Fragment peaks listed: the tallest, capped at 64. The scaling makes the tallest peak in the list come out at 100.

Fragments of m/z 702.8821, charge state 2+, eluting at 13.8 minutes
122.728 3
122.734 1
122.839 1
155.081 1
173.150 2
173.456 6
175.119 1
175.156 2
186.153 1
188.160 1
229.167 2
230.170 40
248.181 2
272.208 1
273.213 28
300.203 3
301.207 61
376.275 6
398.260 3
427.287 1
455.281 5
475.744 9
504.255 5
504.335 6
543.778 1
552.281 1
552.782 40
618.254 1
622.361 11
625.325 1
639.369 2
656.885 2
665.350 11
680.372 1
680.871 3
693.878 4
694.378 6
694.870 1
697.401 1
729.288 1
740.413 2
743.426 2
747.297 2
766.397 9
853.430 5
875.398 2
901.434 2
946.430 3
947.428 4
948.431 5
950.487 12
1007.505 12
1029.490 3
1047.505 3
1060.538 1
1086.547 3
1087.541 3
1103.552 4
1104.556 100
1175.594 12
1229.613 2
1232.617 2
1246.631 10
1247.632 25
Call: [TMT6plex]-APGPSTC[Carbamidomethyl]Q[Deamidated]K[TMT6plex]
Certainty: near certain
Next best: none close
Theoretical neutral mass: 1403.7484 Da
Matched intensity: 73%
Backbone bonds with an ion: 7 of 8
From protein: A-kinase anchor protein 4 (AKAP4, Q5JQC9)
Precursor neutral mass: 1403.750 Da
Annotated peaks: int(PG) 155.081, whole tag 230.170, a1 273.213, b1 301.207, y1 376.275, b2 398.260, a3 427.287, b3 455.281, y6++ 475.744, y7++ 504.255, y8-H2O++ 543.778, y8++ 552.782, b5 639.369, y3 665.350, p-H2O++ 693.878, p-H2O++ 13C 694.378, b6 740.413, y4 766.397, y5 853.430, y6 950.487, y7 1007.505, b8 1029.490, y8-H2O 1086.547, y8-H2O 13C 1087.541, y8 1104.556

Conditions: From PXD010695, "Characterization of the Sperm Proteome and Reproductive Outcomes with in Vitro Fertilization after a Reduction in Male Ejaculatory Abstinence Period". Organism(s): Homo sapiens. Recorded for this sample: material: sperm from semen; clinical group: normal. For digestion, trypsin was used. The instrument was Orbitrap Fusion, and the fragmentation method was HCD.